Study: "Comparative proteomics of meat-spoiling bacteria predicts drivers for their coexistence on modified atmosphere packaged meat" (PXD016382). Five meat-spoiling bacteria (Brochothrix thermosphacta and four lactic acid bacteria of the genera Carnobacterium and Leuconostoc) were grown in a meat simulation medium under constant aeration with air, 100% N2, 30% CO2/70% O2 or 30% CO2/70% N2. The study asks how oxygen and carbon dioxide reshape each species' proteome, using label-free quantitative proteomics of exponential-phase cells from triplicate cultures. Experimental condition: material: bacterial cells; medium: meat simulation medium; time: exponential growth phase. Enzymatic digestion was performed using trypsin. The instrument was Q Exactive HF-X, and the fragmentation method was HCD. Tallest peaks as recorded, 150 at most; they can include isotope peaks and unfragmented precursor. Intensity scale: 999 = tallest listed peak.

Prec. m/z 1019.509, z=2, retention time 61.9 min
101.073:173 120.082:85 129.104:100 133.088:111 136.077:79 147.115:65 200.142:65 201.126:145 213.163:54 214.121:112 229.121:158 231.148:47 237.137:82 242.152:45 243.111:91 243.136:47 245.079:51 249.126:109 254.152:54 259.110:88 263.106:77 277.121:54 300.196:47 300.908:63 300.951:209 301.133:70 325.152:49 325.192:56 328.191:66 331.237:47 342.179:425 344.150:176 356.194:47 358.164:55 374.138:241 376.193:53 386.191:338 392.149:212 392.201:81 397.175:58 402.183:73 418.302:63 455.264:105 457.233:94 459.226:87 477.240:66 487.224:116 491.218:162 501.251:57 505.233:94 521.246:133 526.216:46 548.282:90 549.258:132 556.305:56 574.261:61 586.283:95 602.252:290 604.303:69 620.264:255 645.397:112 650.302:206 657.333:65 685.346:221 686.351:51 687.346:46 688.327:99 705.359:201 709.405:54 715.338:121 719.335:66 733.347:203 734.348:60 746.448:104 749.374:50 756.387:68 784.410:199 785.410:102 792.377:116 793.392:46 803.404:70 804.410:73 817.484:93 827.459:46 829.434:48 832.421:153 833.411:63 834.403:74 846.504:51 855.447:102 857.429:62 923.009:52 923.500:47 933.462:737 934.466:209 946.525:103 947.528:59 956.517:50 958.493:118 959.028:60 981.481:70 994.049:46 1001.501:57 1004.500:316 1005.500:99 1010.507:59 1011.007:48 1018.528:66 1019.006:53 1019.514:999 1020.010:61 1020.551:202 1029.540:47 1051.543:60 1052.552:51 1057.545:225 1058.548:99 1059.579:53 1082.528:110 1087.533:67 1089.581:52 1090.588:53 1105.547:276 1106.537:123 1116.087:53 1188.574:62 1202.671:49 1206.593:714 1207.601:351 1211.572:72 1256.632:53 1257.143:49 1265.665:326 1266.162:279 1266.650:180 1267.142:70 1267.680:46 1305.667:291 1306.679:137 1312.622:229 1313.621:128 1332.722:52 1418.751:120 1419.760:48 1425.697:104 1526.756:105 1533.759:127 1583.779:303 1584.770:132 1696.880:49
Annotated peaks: 120.082 F immonium | 136.077 Y immonium | 201.126 VT internal | 213.163 LV internal | 229.121 DL internal | 237.137 HV internal | 249.126 y2 | 259.110 b2-H2O | 263.106 FD internal | 277.121 b2 | 301.133 YH internal | 328.191 DLV internal | 344.150 DLD internal | 374.138 b3-H2O | 376.193 FDL internal | 386.191 y3 | 392.149 b3 | 402.183 TYH internal | 457.233 DLDL internal | 477.240 a4 | 487.224 b4-H2O | 491.218 FDLD internal | 501.251 VTYH internal | 505.233 b4 | 549.258 y4 | 602.252 b5-H2O | 620.264 b5 | 650.302 y5 | 715.338 b6-H2O | 733.347 b6 | 734.348 b6 isotope | 749.374 y6 | 832.421 b7 | 933.462 b8 | 934.466 b8 isotope | 1004.500 y9 | 1005.500 y9 isotope | 1010.507 parent-H2O++ | 1011.007 parent-H2O++ isotope | 1087.533 b10-H2O | 1105.547 b10 | 1188.574 y11-H2O | 1206.593 y11 | 1207.601 y11 isotope | 1305.667 y12 | 1306.679 y12 isotope | 1418.751 y13 | 1419.760 y13 isotope | 1533.759 y14
Top hit: EFDLDLVTTAPSVTYHVM
How sure: very strong, 99%
Alternative assignments: none found
Calculated monoisotopic mass: 2036.9765 Da; Cleavages seen: 14 of 17; Observed mass: 2037.003 Da; Termini: one end was not made by the enzyme